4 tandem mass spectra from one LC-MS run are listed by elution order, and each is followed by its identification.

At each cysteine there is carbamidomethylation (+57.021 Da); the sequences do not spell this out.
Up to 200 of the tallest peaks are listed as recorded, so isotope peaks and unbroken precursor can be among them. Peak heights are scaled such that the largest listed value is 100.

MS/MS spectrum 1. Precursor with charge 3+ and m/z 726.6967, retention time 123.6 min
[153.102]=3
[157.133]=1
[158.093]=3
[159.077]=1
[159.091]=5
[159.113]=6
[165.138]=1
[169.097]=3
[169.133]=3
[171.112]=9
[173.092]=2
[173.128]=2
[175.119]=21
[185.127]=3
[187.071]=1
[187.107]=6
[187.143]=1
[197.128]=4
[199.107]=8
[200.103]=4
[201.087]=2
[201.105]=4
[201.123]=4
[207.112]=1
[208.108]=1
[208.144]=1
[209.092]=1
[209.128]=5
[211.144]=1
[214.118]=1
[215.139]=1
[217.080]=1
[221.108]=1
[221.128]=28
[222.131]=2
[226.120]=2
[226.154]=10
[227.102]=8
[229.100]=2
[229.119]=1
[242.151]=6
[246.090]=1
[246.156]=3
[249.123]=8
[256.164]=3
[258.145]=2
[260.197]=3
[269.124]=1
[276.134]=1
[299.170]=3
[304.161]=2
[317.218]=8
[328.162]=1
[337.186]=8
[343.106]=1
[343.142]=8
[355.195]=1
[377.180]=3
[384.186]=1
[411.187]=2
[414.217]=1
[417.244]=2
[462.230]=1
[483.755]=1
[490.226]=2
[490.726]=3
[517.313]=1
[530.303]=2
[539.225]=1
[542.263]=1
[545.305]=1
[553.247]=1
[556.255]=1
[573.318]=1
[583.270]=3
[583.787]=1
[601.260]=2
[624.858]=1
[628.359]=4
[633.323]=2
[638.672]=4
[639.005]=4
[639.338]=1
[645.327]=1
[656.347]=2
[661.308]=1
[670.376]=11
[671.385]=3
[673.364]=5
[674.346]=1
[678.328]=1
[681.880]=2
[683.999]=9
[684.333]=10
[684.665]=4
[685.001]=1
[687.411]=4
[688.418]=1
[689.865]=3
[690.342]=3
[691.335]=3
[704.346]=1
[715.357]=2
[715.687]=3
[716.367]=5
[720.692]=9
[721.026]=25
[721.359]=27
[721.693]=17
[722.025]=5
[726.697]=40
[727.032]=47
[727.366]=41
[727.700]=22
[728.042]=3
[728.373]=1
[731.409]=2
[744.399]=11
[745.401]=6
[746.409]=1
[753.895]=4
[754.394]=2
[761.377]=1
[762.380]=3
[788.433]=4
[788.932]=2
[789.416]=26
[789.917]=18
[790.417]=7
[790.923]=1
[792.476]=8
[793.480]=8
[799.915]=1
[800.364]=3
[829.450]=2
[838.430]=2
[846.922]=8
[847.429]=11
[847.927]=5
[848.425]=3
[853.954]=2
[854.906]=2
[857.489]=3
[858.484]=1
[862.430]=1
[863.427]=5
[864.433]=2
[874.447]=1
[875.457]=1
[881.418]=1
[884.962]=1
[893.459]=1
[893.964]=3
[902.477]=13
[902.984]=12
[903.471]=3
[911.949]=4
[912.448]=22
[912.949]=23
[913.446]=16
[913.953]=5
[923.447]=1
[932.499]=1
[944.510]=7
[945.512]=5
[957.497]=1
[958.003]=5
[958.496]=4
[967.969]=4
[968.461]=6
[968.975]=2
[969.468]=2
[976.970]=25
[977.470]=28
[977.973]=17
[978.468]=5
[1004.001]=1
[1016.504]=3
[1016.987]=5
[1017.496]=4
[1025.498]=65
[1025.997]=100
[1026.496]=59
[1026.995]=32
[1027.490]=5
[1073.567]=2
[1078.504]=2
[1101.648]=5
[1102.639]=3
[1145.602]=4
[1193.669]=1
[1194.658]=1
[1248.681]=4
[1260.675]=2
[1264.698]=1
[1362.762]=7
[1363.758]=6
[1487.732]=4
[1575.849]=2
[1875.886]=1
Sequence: KPEMDAQLVAESIAQQLER with a sodium ion in place of a proton (+21.982 Da); the site is not settled (strong)
Species: Ruegeria pomeroyi
Labelled peaks: 1025.997 = y(18)++ isotope; 1025.498 = y(18)++; 1026.496 = y(18)++ 2nd isotope; 727.032 = parent+++ isotope; 727.366 = parent+++ 2nd isotope; 726.697 = parent+++; 1026.995 = y(18)++ 3rd isotope; 977.470 = y(17)++ isotope; 721.359 = parent-NH3+++ isotope; 789.416 = y(14)++; 976.970 = y(17)++; 721.026 = parent-NH3+++; 912.949 = y(16)++ isotope; 912.448 = y(16)++; 727.700 = parent+++ 3rd isotope; 175.119 = y(1); 789.917 = y(14)++ isotope; 977.973 = y(17)++ 2nd isotope; 721.693 = parent-NH3+++ 2nd isotope; 913.446 = y(16)++ 2nd isotope; 744.399 = y(6); 847.429 = y(15)++ isotope; 684.333 = y(18)+++ isotope; 226.154 = b(2); 683.999 = y(18)+++; 720.692 = parent-H2O+++; 171.112 = internal-VA; 846.922 = y(15)++; 227.102 = internal-PE; 199.107 = internal-PE-CO; 337.186 = y(5)++; 944.510 = y(8); 790.417 = y(14)++ 2nd isotope; 242.151 = internal-QL; 745.401 = y(6) isotope; 968.461 = y(17)-NH3++; 978.468 = y(17)++ 3rd isotope; 722.025 = parent-NH3+++ 3rd isotope; 1016.987 = y(18)-NH3++; 209.128 = y(3)++; 847.927 = y(15)++ 2nd isotope; 913.953 = y(16)++ 3rd isotope; 673.364 = y(5); 945.512 = y(8) isotope; 684.665 = y(18)+++ 2nd isotope; 1487.732 = b(14)-H2O; 200.103 = internal-AQ; 201.123 = internal-SI; 1017.496 = y(18)-NH3++ isotope; 753.895 = y(13)++; 967.969 = y(17)-H2O++; 800.364 = b(7); 689.865 = y(12)++; 169.097 = b(3)-H2O++; 848.425 = y(15)++ 3rd isotope; 857.489 = y(7); 158.093 = y(1)-NH3; 1016.504 = y(18)-H2O++; 185.127 = internal-IA; 304.161 = y(2); 633.323 = y(11)++; 173.128 = internal-SI-CO; 838.430 = y(15)-NH3++; 656.347 = y(5)-NH3; 601.260 = b(5); 754.394 = y(13)++ isotope; 1078.504 = y(9)-NH3; 417.244 = y(3); 545.305 = y(4); 355.195 = b(3); 790.923 = y(14)++ 3rd isotope; 583.787 = y(10)++; 661.308 = b(12)++; 881.418 = b(16)++; 685.001 = y(18)+++ 3rd isotope; 157.133 = internal-IA-CO; 328.162 = internal-AQQ; 746.409 = y(6) 2nd isotope; 208.144 = b(2)-H2O; 159.077 = internal-DA-CO; 209.092 = internal-PE-H2O; 187.071 = internal-DA

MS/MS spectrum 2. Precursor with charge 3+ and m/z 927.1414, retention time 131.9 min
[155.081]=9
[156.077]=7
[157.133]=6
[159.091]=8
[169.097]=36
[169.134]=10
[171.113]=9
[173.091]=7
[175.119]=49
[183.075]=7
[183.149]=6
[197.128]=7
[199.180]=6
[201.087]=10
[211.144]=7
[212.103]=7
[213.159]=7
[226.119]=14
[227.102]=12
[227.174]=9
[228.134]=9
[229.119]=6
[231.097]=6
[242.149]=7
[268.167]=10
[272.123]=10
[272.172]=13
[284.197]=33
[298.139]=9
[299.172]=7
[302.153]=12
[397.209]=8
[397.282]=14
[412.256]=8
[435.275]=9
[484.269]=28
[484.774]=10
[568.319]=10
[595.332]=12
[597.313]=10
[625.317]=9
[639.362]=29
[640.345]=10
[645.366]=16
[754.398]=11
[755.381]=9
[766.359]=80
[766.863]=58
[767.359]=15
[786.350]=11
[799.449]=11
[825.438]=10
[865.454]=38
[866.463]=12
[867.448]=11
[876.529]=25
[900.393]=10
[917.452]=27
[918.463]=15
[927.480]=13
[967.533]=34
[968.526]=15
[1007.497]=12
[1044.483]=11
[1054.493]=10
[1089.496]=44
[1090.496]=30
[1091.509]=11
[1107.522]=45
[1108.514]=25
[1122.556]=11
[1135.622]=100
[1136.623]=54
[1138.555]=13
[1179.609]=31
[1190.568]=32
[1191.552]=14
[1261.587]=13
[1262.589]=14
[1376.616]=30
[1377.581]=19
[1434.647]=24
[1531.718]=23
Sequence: IGILLTGHAPDTLVDATGDYDAFFVR selected as M+2 (very strong)
Mods: none; Backbone bonds with an ion: 12 of 25; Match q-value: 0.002; Species: Ruegeria pomeroyi
Labelled peaks: 175.119 = y(1); 1089.496 = y(9); 284.197 = b(3); 1090.496 = y(9) isotope; 1376.616 = y(12); 639.362 = y(5); 917.452 = y(7); 876.529 = b(9); 918.463 = y(7) isotope; 397.282 = b(4); 1262.589 = y(11) isotope; 1261.587 = y(11); 595.332 = b(12)++; 1091.509 = y(9) 2nd isotope; 568.319 = y(4); 171.113 = b(2)

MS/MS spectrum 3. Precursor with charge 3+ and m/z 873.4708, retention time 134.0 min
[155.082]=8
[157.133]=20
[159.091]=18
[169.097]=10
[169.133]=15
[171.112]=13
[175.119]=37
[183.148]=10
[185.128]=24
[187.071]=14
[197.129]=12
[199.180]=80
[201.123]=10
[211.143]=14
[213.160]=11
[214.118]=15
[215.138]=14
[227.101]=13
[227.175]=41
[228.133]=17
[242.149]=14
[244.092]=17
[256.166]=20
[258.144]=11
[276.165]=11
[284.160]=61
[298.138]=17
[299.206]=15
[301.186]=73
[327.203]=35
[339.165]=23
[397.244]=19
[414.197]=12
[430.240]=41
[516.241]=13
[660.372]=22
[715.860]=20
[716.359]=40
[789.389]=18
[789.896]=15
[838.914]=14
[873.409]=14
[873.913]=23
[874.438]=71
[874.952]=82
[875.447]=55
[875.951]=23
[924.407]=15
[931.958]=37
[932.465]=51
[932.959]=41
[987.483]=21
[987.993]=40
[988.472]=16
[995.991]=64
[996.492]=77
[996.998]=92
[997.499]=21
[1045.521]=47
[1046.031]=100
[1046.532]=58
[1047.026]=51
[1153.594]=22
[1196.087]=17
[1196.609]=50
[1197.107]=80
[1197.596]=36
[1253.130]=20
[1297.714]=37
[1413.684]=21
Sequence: IISTLVQDAVFPITEMSWRPGTR selected as M+1 (strong)
Mods: none; Backbone bonds with an ion: 10 of 22; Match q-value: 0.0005; Species: Ruegeria pomeroyi
Labelled peaks: 1046.031 = y(18)++ isotope; 996.998 = y(17)++ 2nd isotope; 199.180 = a(2); 996.492 = y(17)++ isotope; 995.991 = y(17)++; 1046.532 = y(18)++ 2nd isotope; 1047.026 = y(18)++ 3rd isotope; 932.465 = y(16)++ isotope; 1045.521 = y(18)++; 430.240 = y(4); 227.175 = b(2); 932.959 = y(16)++ 2nd isotope; 987.993 = y(17)-NH3++ isotope; 716.359 = y(12)++ isotope; 175.119 = y(1); 931.958 = y(16)++; 987.483 = y(17)-NH3++; 997.499 = y(17)++ 3rd isotope; 1413.684 = y(12)-NH3; 715.860 = y(12)++; 397.244 = b(4)-H2O; 159.091 = Imm-W; 789.389 = y(13)++; 1196.087 = y(21)++; 789.896 = y(13)++ isotope; 838.914 = y(14)++; 414.197 = internal-VQDA; 276.165 = y(2)

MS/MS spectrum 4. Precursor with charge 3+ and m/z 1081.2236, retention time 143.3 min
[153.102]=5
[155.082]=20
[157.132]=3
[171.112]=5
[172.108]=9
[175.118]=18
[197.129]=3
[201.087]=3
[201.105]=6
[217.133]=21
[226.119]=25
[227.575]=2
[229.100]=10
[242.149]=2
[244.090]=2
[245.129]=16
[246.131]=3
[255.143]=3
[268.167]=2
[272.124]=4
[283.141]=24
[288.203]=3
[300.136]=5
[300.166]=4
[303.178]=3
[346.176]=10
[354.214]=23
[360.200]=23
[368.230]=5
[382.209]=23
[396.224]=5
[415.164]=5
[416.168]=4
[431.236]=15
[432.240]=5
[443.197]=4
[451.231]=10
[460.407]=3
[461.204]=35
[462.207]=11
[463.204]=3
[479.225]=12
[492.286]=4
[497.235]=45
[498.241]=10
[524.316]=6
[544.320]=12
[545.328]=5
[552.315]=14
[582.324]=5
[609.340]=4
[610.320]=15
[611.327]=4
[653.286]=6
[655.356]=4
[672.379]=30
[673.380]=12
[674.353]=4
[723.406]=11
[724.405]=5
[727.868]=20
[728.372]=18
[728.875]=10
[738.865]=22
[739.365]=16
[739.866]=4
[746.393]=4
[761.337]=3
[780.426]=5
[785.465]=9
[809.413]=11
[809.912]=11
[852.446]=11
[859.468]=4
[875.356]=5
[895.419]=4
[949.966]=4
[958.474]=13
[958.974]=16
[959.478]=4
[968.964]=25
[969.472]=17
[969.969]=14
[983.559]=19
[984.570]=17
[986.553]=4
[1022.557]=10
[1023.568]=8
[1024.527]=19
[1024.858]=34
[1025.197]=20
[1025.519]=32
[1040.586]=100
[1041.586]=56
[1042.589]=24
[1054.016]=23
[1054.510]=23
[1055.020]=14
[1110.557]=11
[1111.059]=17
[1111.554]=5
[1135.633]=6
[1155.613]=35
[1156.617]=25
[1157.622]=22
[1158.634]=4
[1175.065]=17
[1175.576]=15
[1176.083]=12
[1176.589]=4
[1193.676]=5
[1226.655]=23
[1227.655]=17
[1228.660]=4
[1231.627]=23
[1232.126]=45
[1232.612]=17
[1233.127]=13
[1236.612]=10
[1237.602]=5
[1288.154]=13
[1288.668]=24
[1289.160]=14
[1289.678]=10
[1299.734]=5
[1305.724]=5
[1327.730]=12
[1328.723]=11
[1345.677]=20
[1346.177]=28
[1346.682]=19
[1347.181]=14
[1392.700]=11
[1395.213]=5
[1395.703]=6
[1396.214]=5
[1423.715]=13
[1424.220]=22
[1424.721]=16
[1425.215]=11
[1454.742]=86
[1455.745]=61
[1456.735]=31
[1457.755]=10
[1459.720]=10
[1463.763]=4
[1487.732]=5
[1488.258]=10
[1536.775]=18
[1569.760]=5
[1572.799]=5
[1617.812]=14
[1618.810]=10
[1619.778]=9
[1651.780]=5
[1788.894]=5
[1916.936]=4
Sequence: GLPGAGVDIIELGLPFTDPMADGPTIQLAGQR with a sodium ion in place of a proton (+21.982 Da); the site is not settled (strong)
Species: Ruegeria pomeroyi
Labelled peaks: 1040.586 = y(10); 1454.742 = y(14); 1455.745 = y(14) isotope; 1041.586 = y(10) isotope; 497.235 = internal-PGAGVD; 1232.126 = y(23)++ isotope; 1155.613 = y(11); 1024.858 = y(30)+++ isotope; 1025.519 = y(19)++; 672.379 = y(6); 1346.177 = y(25)++ isotope; 1156.617 = y(11) isotope; 968.964 = y(18)++; 226.119 = internal-PGA; 1042.589 = y(10) 2nd isotope; 283.141 = internal-PGAG; 1054.016 = y(20)++; 360.200 = y(3); 1054.510 = y(20)++ isotope; 382.209 = internal-PGAGV; 1226.655 = y(12); 1231.627 = y(23)++; 1424.220 = y(27)++ isotope; 1157.622 = y(11) 2nd isotope; 217.133 = internal-PF-CO; 1345.677 = y(25)++; 155.082 = internal-PG; 727.868 = y(14)++; 1025.197 = y(30)+++ 2nd isotope; 1024.527 = y(30)+++; 1346.682 = y(25)++ 2nd isotope; 983.559 = y(9); 728.372 = y(14)++ isotope; 175.118 = y(1); 969.472 = y(18)++ isotope; 1227.655 = y(12) isotope; 984.570 = y(9) isotope; 1111.059 = y(21)++ isotope; 1175.065 = y(22)++; 245.129 = internal-PF; 1424.721 = y(27)++ 2nd isotope; 431.236 = y(4); 1175.576 = y(22)++ isotope; 1055.020 = y(20)++ 2nd isotope; 969.969 = y(18)++ 2nd isotope; 1347.181 = y(25)++ 3rd isotope; 552.315 = b(7); 1288.154 = y(24)++; 1423.715 = y(27)++; 544.320 = y(5); 673.380 = y(6) isotope; 1176.083 = y(22)++ 2nd isotope; 1425.215 = y(27)++ 3rd isotope; 1110.557 = y(21)++; 728.875 = y(14)++ 2nd isotope; 229.100 = internal-PM; 498.241 = internal-PGAGVD isotope; 1022.557 = b(11); 346.176 = internal-PFT; 785.465 = y(7); 1023.568 = b(11) isotope; 1135.633 = b(12); 524.316 = a(7); 1395.703 = y(26)++ isotope; 201.105 = internal-PM-CO; 415.164 = internal-PMAD; 153.102 = b(2)-H2O; 368.230 = a(5); 432.240 = y(4) isotope; 1111.554 = y(21)++ 2nd isotope; 1396.214 = y(26)++ 2nd isotope; 1395.213 = y(26)++; 1487.732 = y(29)++; 1305.724 = b(14); 545.328 = y(5) isotope; 171.112 = b(2); 780.426 = b(9); 396.224 = b(5); 300.136 = internal-PMA; 1228.660 = y(12) 2nd isotope; 655.356 = y(6)-NH3; 492.286 = y(9)++; 1158.634 = y(11) 3rd isotope; 1176.589 = y(22)++ 3rd isotope; 272.124 = internal-GVD; 303.178 = y(2); 246.131 = internal-PF isotope; 268.167 = b(3); 242.149 = internal-IQ

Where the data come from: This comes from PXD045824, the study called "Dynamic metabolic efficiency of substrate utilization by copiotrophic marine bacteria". The study's record names Alteromonas macleodii and Ruegeria pomeroyi DSS-3. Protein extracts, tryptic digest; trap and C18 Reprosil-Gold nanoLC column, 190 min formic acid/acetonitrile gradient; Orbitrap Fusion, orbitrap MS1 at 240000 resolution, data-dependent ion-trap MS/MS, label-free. Conditions of this sample: strain: DSS-3; material: cells; medium: acetate. Cleavage enzyme: trypsin. The measurements were made on Orbitrap Fusion.